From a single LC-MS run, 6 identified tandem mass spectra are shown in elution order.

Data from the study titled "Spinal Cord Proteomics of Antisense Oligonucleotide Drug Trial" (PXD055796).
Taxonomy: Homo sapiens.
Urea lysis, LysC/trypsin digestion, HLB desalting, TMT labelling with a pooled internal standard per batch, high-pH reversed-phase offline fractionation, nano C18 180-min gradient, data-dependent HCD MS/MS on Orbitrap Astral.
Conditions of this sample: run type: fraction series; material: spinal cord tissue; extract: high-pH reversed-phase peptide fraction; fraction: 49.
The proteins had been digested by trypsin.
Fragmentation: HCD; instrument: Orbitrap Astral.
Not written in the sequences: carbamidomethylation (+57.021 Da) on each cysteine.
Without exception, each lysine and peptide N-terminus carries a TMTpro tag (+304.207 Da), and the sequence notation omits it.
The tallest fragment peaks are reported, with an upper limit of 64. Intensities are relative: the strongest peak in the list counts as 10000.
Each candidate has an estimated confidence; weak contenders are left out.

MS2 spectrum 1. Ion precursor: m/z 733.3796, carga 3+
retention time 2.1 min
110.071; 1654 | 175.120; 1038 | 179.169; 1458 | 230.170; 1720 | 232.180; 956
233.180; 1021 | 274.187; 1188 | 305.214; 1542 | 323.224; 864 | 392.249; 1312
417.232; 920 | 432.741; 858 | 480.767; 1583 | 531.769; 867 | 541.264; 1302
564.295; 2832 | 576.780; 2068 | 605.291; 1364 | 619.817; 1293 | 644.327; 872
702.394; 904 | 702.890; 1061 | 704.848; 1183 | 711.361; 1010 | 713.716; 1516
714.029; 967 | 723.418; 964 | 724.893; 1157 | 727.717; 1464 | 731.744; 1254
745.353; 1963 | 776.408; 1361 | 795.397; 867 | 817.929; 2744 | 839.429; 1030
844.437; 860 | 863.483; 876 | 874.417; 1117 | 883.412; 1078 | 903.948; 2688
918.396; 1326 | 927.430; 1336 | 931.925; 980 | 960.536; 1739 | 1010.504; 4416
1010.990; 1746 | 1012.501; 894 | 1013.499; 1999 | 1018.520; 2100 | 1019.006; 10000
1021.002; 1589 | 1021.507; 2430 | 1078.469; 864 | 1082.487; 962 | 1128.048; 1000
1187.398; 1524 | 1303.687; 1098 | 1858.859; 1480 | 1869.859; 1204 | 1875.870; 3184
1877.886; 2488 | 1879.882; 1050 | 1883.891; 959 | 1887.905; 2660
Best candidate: SGDFQGADRPGPEEK, 99%
Formula: C82[13C]14H150N22[15N]4O32 | Intensity explained: 22% | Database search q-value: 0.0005
Annotation:
ion	m/z
tag ion	305.214
b1	392.249
y6^2	480.767
b3	564.295
b9^2	619.817
b4	711.361
parent-NH3^3	727.717
y12^2	817.929
b5	839.429
y5	863.483
b14^2	874.417
y14^2	903.948
y6	960.536
b8	1082.487

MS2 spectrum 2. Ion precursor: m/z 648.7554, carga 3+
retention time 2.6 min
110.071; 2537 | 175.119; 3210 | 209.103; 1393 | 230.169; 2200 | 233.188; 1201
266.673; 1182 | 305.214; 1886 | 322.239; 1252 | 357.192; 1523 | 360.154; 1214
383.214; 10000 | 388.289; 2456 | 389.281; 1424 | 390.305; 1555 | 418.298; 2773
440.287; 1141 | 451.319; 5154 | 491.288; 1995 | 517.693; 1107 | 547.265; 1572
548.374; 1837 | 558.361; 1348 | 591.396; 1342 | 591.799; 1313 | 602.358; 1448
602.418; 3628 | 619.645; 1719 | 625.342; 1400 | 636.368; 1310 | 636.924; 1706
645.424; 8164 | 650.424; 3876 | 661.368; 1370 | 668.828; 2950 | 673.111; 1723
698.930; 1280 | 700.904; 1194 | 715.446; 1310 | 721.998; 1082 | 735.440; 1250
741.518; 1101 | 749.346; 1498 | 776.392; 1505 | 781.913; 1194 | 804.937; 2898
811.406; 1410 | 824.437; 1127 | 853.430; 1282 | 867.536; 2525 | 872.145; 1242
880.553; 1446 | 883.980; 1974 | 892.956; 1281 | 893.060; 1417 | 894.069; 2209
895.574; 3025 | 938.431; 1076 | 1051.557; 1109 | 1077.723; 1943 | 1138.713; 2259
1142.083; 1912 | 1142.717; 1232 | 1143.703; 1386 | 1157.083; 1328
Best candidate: LLAHQKPPK, 99%
Formula: C72[13C]21H157N17[15N]6O20 | Intensity explained: 29% | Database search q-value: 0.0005
Annotation:
ion	m/z
imm. H	110.071
tag ion	305.214
a1	390.305
b1	418.298
y1	451.319
y2	548.374
b3	602.418
y3	645.424
b6^2	650.424
y7-NH3^2	698.930
b5	867.536
y4	1077.723

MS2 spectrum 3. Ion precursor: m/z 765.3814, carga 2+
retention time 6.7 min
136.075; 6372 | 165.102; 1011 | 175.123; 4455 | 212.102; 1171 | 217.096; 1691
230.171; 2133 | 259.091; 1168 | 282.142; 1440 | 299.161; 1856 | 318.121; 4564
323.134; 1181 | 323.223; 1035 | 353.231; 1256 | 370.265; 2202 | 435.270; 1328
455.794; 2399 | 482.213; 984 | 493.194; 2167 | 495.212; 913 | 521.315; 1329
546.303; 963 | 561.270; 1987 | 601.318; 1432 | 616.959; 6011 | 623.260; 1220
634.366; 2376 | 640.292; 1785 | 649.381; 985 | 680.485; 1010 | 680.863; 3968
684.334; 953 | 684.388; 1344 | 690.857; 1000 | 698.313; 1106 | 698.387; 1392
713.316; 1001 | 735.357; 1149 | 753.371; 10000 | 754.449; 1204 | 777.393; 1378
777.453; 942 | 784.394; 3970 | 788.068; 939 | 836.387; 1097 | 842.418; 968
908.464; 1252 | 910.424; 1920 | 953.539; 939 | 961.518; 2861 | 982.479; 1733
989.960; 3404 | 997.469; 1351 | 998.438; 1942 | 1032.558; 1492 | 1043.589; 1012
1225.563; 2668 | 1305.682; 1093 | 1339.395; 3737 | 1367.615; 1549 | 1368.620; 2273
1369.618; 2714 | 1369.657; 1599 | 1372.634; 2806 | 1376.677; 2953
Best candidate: LDEDLAAYCR, 90%
Formula: C59[13C]7H105N15[15N]2O22S | Intensity explained: 25% | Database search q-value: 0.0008
Annotation:
ion	m/z
imm. Y	136.075
y2-NH3	318.121
y5-NH3	623.260
a3	634.366
y5	640.292
y6	753.371
b4	777.393
b6	961.518
b7	1032.558

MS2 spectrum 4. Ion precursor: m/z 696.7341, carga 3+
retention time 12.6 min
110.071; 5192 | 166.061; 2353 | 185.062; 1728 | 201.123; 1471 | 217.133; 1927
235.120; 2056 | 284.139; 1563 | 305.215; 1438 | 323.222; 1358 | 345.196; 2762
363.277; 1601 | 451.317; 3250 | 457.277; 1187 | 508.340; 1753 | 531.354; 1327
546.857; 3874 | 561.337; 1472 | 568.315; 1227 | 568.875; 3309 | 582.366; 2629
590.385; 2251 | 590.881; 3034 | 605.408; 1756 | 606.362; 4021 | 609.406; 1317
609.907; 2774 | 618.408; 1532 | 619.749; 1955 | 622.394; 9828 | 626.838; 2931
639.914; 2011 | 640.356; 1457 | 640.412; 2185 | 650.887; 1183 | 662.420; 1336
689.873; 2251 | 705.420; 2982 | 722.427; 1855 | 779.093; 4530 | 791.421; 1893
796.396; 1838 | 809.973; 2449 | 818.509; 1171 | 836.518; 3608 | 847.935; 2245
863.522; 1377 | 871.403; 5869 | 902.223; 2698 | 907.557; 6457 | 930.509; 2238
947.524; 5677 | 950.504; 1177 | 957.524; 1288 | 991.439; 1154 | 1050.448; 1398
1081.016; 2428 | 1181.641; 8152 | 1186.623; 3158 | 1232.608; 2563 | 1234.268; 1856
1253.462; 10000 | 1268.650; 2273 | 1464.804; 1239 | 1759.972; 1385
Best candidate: FGLTLAPHPFNITISR, 90%
Formula: C92[13C]7H155N23[15N]2O24 | Intensity explained: 29% | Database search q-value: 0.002
Annotation:
ion	m/z
imm. H	110.071
tag ion	305.215
b3	622.394
y11^2	626.838
b4-H2O	705.420
b5-H2O	818.509
b5	836.518
b6	907.557
y8-NH3	930.509
y8	947.524
y10	1181.641

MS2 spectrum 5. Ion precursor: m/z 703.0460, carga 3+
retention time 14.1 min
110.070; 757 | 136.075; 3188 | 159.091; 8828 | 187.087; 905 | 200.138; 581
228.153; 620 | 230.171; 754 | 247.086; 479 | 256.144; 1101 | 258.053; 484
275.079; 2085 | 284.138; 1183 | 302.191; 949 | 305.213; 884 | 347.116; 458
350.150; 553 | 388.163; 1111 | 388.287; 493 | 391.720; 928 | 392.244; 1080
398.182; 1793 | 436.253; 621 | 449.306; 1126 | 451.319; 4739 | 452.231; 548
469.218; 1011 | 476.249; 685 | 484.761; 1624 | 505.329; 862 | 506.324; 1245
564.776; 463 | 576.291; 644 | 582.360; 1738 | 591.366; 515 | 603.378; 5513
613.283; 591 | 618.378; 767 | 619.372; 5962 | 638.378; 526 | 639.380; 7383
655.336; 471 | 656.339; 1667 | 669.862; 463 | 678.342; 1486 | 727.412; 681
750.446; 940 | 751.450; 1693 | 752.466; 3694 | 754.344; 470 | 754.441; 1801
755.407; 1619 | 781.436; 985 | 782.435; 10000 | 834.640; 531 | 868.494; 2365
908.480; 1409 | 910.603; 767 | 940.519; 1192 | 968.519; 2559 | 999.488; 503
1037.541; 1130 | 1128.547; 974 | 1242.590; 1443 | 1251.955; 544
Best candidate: SLNYWCNLLGMK, 99%
Formula: C83[13C]14H153N19[15N]4O24S2 | Intensity explained: 58% | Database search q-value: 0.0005
Annotation:
ion	m/z
imm. Y	136.075
imm. W	159.091
internal CN-CO	247.086
internal CN	275.079
tag ion	305.213
internal WC	347.116
internal YW	350.150
internal CNL	388.163
b1	392.244
y1	451.319
b2	505.329
y2	582.360
b3	619.372
y3	639.380
y4	752.466
a4	754.441
b4	782.435
a5	940.519
b5	968.519
b6	1128.547
b7	1242.590

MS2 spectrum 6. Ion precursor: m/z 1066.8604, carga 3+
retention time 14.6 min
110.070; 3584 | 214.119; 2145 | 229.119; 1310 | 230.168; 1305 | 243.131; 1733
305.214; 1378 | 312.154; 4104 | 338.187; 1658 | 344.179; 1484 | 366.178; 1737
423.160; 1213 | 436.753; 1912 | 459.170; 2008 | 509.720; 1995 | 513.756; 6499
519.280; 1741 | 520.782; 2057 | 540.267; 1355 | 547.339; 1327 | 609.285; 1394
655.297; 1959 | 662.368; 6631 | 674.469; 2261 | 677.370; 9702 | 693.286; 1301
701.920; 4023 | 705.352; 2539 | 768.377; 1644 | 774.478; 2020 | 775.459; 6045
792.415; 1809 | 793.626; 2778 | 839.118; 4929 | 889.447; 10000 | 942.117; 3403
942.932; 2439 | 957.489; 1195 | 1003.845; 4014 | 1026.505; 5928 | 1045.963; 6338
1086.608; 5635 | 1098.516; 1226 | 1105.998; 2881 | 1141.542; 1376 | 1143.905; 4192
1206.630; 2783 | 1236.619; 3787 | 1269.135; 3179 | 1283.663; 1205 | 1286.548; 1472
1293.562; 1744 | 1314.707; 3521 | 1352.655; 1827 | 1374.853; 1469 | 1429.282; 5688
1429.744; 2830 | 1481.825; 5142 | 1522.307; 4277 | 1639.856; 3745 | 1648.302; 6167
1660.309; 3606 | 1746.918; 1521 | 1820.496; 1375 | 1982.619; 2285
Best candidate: ELDLPVDLDDISEADLDHPDLFQNR, 90%
Formula: C133[13C]7H217N33[15N]2O50 | Intensity explained: 46% | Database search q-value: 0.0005
Annotation:
ion	m/z
imm. H	110.070
tag ion	305.214
internal PVD	312.154
internal LDH	366.178
internal DLDD	459.170
y8^2	513.756
internal PVDLD	540.267
b2	547.339
internal PVDLDD	655.297
b3	662.368
y5	677.370
b4	775.459
y6	792.415
y7	889.447
y16^2	942.932
y8	1026.505
b7	1086.608
y19-NH3^2	1105.998
y9	1141.542
y10-H2O	1236.619
y22^2	1269.135
b9	1314.707
b10	1429.744